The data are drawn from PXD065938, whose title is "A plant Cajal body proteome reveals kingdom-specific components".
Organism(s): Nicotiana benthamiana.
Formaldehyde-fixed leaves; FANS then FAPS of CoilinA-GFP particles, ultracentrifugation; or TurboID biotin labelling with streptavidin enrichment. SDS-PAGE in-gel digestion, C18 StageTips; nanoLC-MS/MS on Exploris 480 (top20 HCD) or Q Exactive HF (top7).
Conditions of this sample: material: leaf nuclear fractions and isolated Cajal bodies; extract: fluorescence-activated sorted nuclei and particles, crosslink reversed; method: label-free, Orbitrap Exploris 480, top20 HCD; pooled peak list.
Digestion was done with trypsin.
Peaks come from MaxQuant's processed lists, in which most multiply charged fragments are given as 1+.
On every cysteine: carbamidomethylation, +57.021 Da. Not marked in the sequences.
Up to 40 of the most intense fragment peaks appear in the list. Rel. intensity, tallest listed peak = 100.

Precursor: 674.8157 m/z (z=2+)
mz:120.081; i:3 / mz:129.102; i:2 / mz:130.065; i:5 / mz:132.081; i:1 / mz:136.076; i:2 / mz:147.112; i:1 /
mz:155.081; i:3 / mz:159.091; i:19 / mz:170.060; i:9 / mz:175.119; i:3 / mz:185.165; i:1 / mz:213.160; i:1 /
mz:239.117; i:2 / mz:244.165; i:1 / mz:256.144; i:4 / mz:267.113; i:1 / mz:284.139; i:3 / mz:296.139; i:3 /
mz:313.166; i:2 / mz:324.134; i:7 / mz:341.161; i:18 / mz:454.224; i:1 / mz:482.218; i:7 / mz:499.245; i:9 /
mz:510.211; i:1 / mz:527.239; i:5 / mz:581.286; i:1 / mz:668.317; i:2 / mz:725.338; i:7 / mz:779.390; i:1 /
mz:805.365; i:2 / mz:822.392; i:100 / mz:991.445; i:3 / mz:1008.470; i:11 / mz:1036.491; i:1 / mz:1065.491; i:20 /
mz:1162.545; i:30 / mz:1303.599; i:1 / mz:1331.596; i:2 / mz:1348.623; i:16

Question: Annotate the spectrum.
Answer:
y1 175.119
y4 581.286
y5 668.317
y6 725.338
y7 822.392
y8 1008.470
y9 1065.491
y10 1162.545
b2 284.139
b3 341.161
b4 527.239
y7-17 805.365
y8-17 991.445
a2 256.144
a3 313.166
a4 499.245
parent 1348.623
int PG 155.081
F immonium 120.081
W immonium 159.091

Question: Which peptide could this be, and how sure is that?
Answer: WPGWPGSCVFR
Posterior probability: 98%
Alternative assignments: none found

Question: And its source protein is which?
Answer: Poly(RC)-binding protein 3-like (LOC104236050, A0A1U7X7X6, Nicotiana sylvestris), residues 65 to 75; it is shared, with other genes numbering 1.

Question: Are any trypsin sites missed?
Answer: Count: 0.

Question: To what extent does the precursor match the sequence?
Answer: The theoretical m/z is 674.8164, which gives an error of -1.0 ppm.

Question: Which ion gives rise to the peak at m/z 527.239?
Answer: The peak at m/z 527.239 belongs to b4, i.e. the first 4 residues (WPGW), charge 1+.